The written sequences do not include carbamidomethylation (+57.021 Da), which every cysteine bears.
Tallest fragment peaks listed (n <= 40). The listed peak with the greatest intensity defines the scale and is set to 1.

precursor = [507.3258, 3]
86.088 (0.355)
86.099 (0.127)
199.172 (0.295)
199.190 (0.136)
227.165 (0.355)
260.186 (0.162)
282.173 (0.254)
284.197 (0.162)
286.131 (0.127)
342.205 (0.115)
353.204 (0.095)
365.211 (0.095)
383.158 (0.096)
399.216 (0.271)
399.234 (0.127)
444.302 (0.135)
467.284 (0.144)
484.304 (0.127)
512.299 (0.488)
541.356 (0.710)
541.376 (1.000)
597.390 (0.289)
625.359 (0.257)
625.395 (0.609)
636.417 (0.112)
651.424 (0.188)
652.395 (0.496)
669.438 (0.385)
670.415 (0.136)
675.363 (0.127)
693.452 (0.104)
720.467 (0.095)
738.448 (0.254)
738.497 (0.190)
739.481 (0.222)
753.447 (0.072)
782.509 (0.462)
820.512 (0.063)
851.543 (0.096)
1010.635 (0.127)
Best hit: LLLGIDILQPAIIK
Assignment confidence: good, 90%
Precursor error: -12.7 ppm | Intensity explained: 38% | Cleavages seen: 5 of 13 | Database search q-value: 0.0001 | Protein: Fanconi anemia group D2 protein (FANCD2, Q9BXW9) | Precursor neutral mass: 1518.956 Da
Fragment annotation: [(541.376, "y5"), (669.438, "y6"), (782.509, "y7"), (1010.635, "y9"), (625.395, "b6"), (851.543, "b8"), (652.395, "y6-NH3"), (720.467, "b7-H2O"), (284.197, "int(LLG)"), (342.205, "int(IDI)"), (86.099, "Imm-L/I")]

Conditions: Sample source (organism): Homo sapiens. Experimental condition: strain: induced pluripotent stem cell line 606A1, passage 46; material: cell lysate. Proteins were proteolysed with trypsin. Spectra from TripleTOF 5600.